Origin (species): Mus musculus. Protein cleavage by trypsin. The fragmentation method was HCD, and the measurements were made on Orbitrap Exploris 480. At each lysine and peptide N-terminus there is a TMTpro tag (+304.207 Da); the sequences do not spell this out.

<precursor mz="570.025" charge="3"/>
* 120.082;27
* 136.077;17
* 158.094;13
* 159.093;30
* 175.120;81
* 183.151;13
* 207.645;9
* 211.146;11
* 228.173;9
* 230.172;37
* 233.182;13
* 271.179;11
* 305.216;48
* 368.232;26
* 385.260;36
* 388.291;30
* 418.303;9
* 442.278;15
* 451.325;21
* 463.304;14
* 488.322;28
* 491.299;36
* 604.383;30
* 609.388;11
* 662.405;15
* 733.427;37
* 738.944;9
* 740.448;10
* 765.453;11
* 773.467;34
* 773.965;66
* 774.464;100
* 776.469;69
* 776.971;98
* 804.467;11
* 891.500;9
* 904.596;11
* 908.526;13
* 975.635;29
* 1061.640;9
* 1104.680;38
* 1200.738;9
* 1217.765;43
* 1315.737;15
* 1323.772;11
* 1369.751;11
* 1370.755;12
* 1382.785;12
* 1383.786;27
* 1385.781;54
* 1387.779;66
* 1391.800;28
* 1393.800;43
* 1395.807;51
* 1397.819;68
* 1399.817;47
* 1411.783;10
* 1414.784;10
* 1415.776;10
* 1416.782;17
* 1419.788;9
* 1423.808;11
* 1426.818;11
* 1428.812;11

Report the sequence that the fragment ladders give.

The 3+ precursor at m/z 570.025 corresponds to a neutral mass of 1707.053 Da.

y series, C-terminal end first, starting from the mass of water plus a proton (19.018):
y1 175.120: +156.102 = R
y3 385.260: +210.140 = a gap (could be L/I + P, in either order)
y5 904.596: +519.336 = a gap (could be K(+304.21) + S, in either order)
y6 975.635: +71.039 = A
y7 1104.680: +129.045 = E
y8 1217.765: +113.085 = L/I
Subtracting the last y ion from MH+: 490.30 = W with the terminal +304.21

b ladder from the N-terminus, baseline proton = 1.007:
b1 491.299: +490.292 = W with the terminal +304.21
b2 604.383: +113.084 = L/I
b3 733.427: +129.044 = E
b4 804.467: +71.040 = A
b5 891.500: +87.033 = S

From b 891.500, y 385.260 and the neutral mass: 432.31 = K(+304.21)

Reading, N- to C-terminus: WLEASK<gap 210.140>R (unresolved stretches are given as masses). Read L as L or I.

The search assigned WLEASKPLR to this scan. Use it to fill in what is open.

- PL: calculated 210.137, observed 210.140
Total: 1707.033 Da calculated, 1707.053 Da from the precursor.

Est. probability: 0.99
Ions assigned:
- y1, 175.120
- a4, 776.469
- tag ion, 305.216
- y8, 1217.765
- y7, 1104.680
- b3, 733.427
- y3, 385.260
- b1, 491.299
- immonium W, 159.093
- b2, 604.383
- y6, 975.635
- y6++, 488.322
- y3-NH3, 368.232
- b6++, 662.405
- a1, 463.304
- y1-NH3, 158.094
- y8++, 609.388
- y2-NH3, 271.179
- b4, 804.467
- y5, 904.596
- b5, 891.500
- y8-NH3, 1200.738